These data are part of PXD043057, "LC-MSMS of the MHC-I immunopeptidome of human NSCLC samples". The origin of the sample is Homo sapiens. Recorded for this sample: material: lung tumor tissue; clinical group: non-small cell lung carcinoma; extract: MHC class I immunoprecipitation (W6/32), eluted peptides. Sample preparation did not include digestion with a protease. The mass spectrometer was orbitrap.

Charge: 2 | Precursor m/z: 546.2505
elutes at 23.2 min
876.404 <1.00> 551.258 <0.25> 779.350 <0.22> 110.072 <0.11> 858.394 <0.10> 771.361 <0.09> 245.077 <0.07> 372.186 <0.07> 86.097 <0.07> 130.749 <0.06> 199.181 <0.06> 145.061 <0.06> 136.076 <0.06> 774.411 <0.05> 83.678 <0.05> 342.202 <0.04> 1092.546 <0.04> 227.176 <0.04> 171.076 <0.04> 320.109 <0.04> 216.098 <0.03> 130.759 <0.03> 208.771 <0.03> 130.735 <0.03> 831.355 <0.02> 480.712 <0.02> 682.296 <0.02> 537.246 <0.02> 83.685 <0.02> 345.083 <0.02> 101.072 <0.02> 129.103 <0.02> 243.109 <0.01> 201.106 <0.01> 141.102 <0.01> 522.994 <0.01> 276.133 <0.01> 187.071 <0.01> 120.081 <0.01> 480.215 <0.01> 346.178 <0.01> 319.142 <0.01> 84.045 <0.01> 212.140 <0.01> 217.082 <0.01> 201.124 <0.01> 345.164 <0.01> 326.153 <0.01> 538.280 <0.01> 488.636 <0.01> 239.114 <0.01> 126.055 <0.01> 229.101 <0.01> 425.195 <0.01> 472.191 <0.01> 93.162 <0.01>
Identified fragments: 876.404 -> y9, 551.258 -> y6, 779.350 -> y8, 110.072 -> H immonium, 858.394 -> y9-H2O, 145.061 -> b2, 216.098 -> b3, 682.296 -> y7, 537.246 -> precursor-H2O^2+, 243.109 -> y2, 201.106 -> PM-CO internal, 276.133 -> y6^2+, 326.153 -> PPM internal, 229.101 -> PM internal
Proposed peptides:
1) SGAPPMPGGPHS, very high, 99%
PTMs: none
Molecular formula: C46H70N14O15S
Mass error: -0.1 ppm
Bond coverage: 6 of 11
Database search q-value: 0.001
From protein: MAPK-interacting and spindle-stabilizing protein-like (MAPK1IP1L, Q8NDC0)
Residues: 232-243
Species: Homo sapiens
Measured neutral mass: 1090.486 Da
Order not fixed by the main ion series: S1-G2, P7-P10, H11-S12